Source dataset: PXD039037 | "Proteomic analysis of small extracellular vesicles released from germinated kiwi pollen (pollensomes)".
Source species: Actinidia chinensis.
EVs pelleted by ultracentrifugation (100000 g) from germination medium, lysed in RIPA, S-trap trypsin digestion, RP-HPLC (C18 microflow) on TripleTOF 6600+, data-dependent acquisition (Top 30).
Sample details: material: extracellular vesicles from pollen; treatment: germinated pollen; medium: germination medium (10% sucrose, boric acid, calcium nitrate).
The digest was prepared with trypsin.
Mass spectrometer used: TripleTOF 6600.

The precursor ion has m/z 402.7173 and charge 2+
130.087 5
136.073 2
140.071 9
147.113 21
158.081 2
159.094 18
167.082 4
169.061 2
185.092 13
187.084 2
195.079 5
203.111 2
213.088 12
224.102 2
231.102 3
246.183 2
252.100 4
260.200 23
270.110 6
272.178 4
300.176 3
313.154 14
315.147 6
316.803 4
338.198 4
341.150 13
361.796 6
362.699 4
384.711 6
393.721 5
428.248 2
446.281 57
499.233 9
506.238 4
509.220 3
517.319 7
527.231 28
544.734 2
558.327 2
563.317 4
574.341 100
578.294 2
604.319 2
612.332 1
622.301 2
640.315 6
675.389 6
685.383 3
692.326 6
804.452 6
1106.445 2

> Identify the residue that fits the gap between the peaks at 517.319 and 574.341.
The observed gap, 57.022, agrees with the residue mass of glycine (G), 57.021.

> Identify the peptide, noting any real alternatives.
ETGAWIK (confidence 0.99)

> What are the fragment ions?
574.341 y5; 446.281 y3; 527.231 b5-18; 260.200 y2; 147.113 y1; 159.094 W immonium; 341.150 b4-18; 213.088 b2-18; 517.319 y4; 315.147 int GAW; 675.389 y6; 270.110 b3-18; 640.315 b6-18; 130.087 y1-17; 338.198 y6^2; 272.178 int WI-28; 231.102 b2; 300.176 int WI

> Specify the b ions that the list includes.
b2.

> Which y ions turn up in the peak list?
y1, y2, y3, y4, y5 and y6.

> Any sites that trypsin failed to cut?
It has none.